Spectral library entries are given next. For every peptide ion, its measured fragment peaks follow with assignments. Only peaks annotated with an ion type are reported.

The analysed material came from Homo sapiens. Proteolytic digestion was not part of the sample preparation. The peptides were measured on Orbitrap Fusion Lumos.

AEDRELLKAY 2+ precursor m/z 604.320
182.081	3	y1
242.186	1	int. LK
253.117	5	y2
381.212	4	y3
504.279	3	y8^2
601.258	1	b5
714.340	6	b6
799.430	4	a7
827.424	34	b7
892.523	2	y7
955.519	19	b8
998.560	4	a9
1008.541	17	b9-H2O
1026.558	35	b9
1207.627	100	prec
Confidence: near certain

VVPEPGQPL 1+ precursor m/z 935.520
101.070	4	immonium Q
132.102	2	y1
171.149	2	a2
199.144	2	b2
229.154	19	y2
283.140	100	int. PGQ
324.155	3	int. PEP
339.202	5	y3-H2O
357.213	2	y3
380.193	5	int. PGQP
381.176	5	int. PEPG
412.182	2	int. EPGQ
494.260	11	y5-NH3
509.235	34	int. PEPGQ
511.287	57	y5
679.377	3	a7
707.372	5	b7
719.371	3	y7-H2O
737.382	18	y7
Confidence: near certain

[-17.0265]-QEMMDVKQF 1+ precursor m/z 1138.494
104.053	18	immonium M
228.170	18	int. VK
247.074	10	int. MD
257.160	8	int. KQ
276.133	25	y2-H2O
294.143	15	y2
356.229	8	int. VKQ
372.121	100	b3
378.114	81	int. MMD
422.238	25	y3
471.252	5	int. DVKQ
503.161	31	b4
521.307	7	y4
590.191	5	a5
600.176	8	b5-H2O
618.189	42	b5
955.396	8	b8-H2O
973.406	18	b8
1121.463	5	prec-NH3
Confidence: near certain

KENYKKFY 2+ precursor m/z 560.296
120.081	2	immonium F
136.076	1	immonium Y
182.081	1	y1
240.134	2	b2-H2O
329.149	4	y2
457.244	2	y3
460.752	2	b7-H2O^2
461.245	3	b7-NH3^2
551.288	2	prec-H2O^2
585.339	1	y4
663.346	5	b5
774.417	1	b6-NH3
791.440	7	b6
862.445	4	y6
910.512	2	a7
938.510	18	b7
973.478	2	y7-H2O
991.487	6	y7
1119.581	100	prec
Confidence: near certain

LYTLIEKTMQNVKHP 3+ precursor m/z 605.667
110.071	9	immonium H
116.070	8	y1
136.076	68	immonium Y
187.143	7	int. TL-CO
215.139	5	int. TL
249.159	63	a2
253.129	21	y2
277.154	10	b2
378.202	9	b3
541.794	9	y9^2
662.858	12	y11^2
722.398	8	y6
761.406	10	y13-NH3^2
954.473	11	y8
1437.787	41	y12
1538.832	100	y13
Confidence: near certain